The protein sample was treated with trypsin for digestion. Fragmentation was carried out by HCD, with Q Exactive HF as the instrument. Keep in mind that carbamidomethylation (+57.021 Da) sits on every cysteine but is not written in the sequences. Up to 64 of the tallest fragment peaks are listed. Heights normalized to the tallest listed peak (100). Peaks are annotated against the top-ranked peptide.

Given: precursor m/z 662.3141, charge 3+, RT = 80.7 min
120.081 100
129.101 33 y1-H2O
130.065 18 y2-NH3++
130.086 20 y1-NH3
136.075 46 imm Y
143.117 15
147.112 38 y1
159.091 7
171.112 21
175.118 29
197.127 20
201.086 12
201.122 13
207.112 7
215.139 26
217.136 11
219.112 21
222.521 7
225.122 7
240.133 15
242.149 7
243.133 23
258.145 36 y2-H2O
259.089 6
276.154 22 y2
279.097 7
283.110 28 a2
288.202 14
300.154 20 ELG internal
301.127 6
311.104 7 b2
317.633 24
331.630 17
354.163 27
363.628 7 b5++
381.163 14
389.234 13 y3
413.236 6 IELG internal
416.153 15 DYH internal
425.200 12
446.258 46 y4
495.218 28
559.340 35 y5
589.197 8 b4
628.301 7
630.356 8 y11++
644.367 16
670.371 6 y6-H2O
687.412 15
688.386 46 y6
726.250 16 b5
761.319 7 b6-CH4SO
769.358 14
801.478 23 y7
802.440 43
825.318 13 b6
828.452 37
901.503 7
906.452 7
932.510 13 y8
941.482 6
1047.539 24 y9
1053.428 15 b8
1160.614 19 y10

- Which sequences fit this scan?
  * M(ox)YDYHVLDMIELGIEK | near certain

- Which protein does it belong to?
  Ribosome production factor 2 homolog (Rpf2, Q9JJ80), residues 108 to 123.